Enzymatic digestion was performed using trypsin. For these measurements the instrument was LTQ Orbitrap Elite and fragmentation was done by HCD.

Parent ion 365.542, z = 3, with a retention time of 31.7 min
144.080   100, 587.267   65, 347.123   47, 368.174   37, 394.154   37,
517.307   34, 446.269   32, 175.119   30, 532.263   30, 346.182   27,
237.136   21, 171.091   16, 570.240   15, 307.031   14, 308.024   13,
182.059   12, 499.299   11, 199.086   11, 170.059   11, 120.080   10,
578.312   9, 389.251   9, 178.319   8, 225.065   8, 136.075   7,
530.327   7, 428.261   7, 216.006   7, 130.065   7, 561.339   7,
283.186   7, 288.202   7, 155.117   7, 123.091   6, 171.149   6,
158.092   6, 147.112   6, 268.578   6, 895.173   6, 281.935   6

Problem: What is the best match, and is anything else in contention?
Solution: VHMPLAGTLR
Confidence: almost certain

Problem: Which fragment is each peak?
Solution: {"b3": 368.174, "y5": 517.307, "y4": 446.269, "y1": 175.119, "b2": 237.136, "y5-H2O": 499.299, "b5": 578.312, "y3": 389.251, "y4-H2O": 428.261, "y2": 288.202, "y1-NH3": 158.092}

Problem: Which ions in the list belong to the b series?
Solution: b2, b3 and b5.

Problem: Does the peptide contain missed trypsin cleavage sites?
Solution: None were missed.

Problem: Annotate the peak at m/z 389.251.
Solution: mz=389.251; ion=y3; description=the last 3 residues (TLR), charge 1+

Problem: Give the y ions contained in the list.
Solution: y1, y2, y3, y4 and y5.